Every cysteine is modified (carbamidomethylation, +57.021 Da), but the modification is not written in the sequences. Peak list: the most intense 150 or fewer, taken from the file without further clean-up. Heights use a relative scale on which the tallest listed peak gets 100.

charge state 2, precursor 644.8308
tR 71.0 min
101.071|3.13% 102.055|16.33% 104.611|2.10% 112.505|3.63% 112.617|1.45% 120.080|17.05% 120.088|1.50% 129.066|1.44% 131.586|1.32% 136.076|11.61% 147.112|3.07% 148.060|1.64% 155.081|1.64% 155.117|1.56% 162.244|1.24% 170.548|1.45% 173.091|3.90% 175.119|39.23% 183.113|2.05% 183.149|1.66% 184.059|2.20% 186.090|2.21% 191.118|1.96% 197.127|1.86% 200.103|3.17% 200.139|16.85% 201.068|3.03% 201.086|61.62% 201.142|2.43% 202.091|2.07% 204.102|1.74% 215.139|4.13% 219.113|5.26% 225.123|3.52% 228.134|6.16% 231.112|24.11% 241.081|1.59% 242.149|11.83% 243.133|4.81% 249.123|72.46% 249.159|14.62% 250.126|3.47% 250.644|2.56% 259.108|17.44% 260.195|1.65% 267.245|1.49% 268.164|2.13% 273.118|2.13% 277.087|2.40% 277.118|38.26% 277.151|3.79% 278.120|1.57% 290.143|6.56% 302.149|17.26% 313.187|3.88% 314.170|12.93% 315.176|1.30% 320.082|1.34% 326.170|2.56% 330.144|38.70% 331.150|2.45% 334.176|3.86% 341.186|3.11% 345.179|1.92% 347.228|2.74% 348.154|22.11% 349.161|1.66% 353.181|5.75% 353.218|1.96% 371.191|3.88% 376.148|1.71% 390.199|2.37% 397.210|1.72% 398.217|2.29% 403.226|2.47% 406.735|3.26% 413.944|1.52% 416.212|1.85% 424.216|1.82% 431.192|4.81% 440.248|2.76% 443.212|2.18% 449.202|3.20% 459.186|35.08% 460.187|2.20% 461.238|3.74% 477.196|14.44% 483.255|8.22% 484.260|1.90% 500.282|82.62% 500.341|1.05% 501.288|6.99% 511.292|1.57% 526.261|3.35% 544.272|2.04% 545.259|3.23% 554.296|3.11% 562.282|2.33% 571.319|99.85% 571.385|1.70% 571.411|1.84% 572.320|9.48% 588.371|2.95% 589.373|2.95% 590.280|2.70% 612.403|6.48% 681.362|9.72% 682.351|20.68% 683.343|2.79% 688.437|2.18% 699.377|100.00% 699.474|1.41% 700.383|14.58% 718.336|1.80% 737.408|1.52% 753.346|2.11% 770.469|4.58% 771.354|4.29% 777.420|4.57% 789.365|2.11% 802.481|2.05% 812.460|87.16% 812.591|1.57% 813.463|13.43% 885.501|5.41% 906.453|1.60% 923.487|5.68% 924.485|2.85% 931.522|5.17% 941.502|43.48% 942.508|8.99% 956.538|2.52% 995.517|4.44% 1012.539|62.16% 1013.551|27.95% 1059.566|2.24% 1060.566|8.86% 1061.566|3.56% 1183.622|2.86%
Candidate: EFAELQAPIDR (prob. 99%)
Elemental formula: C57H89N15O19 | Calculated mass: 1287.6459 Da | Matched intensity: 81% | Bonds covered: 9 of 10 | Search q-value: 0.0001 | Precursor neutral mass: 1287.647 Da | Order not fixed by the main ion series: E1-F2
Ions assigned:
m/z 699.38: y6+
m/z 571.32: y5+
m/z 812.46: y7+
m/z 500.28: y4+
m/z 249.12: a2+
m/z 1012.54: y9+
m/z 201.09: int AE
m/z 941.50: y8+
m/z 175.12: y1+
m/z 330.14: b3-H2O+
m/z 277.12: b2+
m/z 459.19: b4-H2O+
m/z 1013.55: y9+ isotope
m/z 348.15: b3+
m/z 682.35: y6-NH3+
m/z 259.11: b2-H2O+
m/z 120.08: Imm-F
m/z 102.06: a1+
m/z 700.38: y6+ isotope
m/z 477.20: b4+
m/z 813.46: y7+ isotope
m/z 314.17: int AEL
m/z 242.15: int LQ
m/z 681.36: y6-H2O+
m/z 572.32: y5+ isotope
m/z 942.51: y8+ isotope
m/z 483.26: y4-NH3+
m/z 501.29: y4+ isotope
m/z 290.14: y2+
m/z 353.18: int ELQ-H2O
m/z 923.49: y8-H2O+
m/z 219.11: int FA
m/z 243.13: int EL
m/z 995.52: y9-NH3+
m/z 215.14: int EL-CO
m/z 173.09: int AE-CO
m/z 313.19: int LQA
m/z 371.19: int ELQ
m/z 461.24: int FAEL
m/z 225.12: int EL-H2O
m/z 250.13: a2+ isotope
m/z 406.74: y7++
m/z 449.20: a4+
m/z 200.10: int QA
m/z 101.07: Imm-Q
m/z 341.19: y6-H2O++
m/z 554.30: y5-NH3+
m/z 924.49: y8-H2O+ isotope
m/z 590.28: b5+
m/z 326.17: int PID
m/z 403.23: y3+
m/z 331.15: b3-H2O+ isotope
m/z 562.28: a5+
m/z 398.22: y7-NH3++
m/z 460.19: b4-H2O+ isotope
m/z 273.12: y2-NH3+
m/z 202.09: int AE isotope
m/z 191.12: int FA-CO
m/z 484.26: y4-NH3+ isotope
m/z 718.34: b6+
m/z 397.21: int APID
m/z 349.16: b3+ isotope
m/z 278.12: b2+ isotope
m/z 315.18: int AEL isotope
Probably co-isolated: LYGADSAPALAIK/2 at m/z 645.36, with y1+ 147.11, y2+ 260.20, b3+ 334.18, y6+ 612.40, y9+ 885.50, y10+ 956.54

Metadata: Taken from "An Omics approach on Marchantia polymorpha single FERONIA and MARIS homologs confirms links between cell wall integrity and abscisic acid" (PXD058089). Sample: Marchantia polymorpha. The sample: run type: fraction series; material: thallus with rhizoids; pooled conditions: Tak-1, Tak-2, Mpfer-1, Mpmri-1; extract: strong cation exchange fractionation; fraction: SCX fraction 5. Cleavage enzyme: trypsin. MS instrument: Q Exactive Plus | fragmentation: HCD.